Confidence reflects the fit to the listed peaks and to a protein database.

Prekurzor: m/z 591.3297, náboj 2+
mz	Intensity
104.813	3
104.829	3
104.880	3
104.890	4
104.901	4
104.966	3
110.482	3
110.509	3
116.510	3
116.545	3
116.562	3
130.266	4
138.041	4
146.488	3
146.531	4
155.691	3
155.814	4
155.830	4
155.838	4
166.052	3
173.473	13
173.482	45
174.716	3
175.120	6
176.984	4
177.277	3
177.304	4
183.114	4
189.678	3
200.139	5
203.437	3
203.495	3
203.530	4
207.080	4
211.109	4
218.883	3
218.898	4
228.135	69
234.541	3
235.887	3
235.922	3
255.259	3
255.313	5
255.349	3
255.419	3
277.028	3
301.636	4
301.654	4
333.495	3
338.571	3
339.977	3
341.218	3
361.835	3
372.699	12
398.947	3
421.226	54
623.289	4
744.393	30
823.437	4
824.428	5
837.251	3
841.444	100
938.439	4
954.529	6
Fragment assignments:
* 175.120 = y1
* 744.393 = y6
* 372.699 = y6^2
* 841.444 = y7
* 421.226 = y7^2
* 954.529 = y8
* 228.135 = b2
* 341.218 = b3
* 823.437 = y7-H2O
* 211.109 = b2-NH3
* 200.139 = a2
Hits:
* INIPPLTEER 0.90
Molecular formula: C52H88N14O17; Intensity explained: 56%; Backbone bonds with an ion: 4 of 9; Taxon: Nitratidesulfovibrio vulgaris

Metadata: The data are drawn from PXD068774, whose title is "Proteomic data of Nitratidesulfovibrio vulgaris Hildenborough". Sample: Nitratidesulfovibrio vulgaris str. Hildenborough. Sample details: strain: Hildenborough DSM 644; material: whole cell pellet; treatment: no sulfamethoxazole; dose: 0 µM; medium: hydrogen, acetate, sulfate; time: day 31, late stationary phase; extract: tryptic digest of crude extract. Digest: trypsin. MS/MS on Orbitrap Fusion, fragmentation by HCD.